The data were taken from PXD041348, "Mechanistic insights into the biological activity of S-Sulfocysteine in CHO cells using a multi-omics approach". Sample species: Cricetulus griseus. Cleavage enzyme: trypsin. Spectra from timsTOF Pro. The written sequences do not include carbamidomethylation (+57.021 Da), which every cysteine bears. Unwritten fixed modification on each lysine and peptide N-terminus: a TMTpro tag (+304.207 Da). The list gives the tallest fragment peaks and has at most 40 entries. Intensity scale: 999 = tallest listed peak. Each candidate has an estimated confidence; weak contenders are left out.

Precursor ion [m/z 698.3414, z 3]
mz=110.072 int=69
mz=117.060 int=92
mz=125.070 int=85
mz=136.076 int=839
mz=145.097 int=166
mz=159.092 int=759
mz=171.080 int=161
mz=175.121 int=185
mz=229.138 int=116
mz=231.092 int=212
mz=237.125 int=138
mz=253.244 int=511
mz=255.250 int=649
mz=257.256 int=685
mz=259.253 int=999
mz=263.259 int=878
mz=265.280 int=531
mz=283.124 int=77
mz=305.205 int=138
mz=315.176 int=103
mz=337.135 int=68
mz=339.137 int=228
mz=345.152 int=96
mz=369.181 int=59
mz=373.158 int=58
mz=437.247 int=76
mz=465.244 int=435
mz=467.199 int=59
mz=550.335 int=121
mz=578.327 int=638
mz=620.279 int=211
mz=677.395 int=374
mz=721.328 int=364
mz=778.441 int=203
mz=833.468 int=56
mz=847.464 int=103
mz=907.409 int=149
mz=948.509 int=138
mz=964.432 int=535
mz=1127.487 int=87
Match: CIVTSTYGWTANMER - 0.99
Modifications: only the fixed ones
Formula: C84[13C]7H142N22[15N]2O28S2
Monoisotopic mass: 2092.0042 Da
Precursor error: -0.9 ppm
Intensity explained: 46%
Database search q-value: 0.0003
Order taken from the database: S5-T6, A11-E14
Explained peaks: 175.12 y1, 620.28 y5, 721.33 y6, 907.41 y7, 964.43 y8, 1127.49 y9, 465.24 b1, 578.33 b2, 677.40 b3, 778.44 b4, 847.46 b5-H2O, 948.51 b6-H2O, 437.25 a1, 550.34 a2, 345.15 int GWT, 136.08 Y immonium, 159.09 W immonium